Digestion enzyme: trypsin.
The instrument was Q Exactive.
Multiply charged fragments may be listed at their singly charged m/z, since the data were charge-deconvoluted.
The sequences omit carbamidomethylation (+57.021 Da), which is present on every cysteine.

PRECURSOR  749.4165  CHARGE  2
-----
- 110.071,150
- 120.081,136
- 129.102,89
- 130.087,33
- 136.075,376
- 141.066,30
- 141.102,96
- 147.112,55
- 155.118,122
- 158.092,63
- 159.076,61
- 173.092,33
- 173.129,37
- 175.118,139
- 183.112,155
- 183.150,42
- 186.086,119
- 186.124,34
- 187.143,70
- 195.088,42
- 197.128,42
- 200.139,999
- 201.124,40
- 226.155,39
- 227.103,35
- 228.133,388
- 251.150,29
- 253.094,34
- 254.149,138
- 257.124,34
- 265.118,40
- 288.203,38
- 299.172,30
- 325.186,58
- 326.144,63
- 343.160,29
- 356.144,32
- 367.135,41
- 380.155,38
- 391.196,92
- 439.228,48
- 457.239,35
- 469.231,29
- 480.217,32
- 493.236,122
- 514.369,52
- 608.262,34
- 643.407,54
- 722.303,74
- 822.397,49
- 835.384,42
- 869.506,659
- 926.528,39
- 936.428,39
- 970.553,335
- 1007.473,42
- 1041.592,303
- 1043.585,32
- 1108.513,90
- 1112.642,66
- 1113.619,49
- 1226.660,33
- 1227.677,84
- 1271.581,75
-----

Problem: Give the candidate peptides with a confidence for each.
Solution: GTINAATPEELLLR
Estimated probability: 0.99
Also possible: none

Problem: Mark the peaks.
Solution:
y_1 +R	175.118
y_2 +L	288.203
y_4 +LL	514.369
y_5 +E	643.407
y_7 +PE	869.506
y_8 +T	970.553
y_9 +A	1041.592
y_10 +A	1112.642
y_11 +N	1226.660
b_2 +GT	159.076
b_5 +INA	457.239
y_1-NH3	158.092
b_2-H2O	141.066
b_3-H2O	254.149
b_5-H2O	439.228
int(NAA)	257.124
int(INA)	299.172
int(PEE)	356.144
int(PEEL)	469.231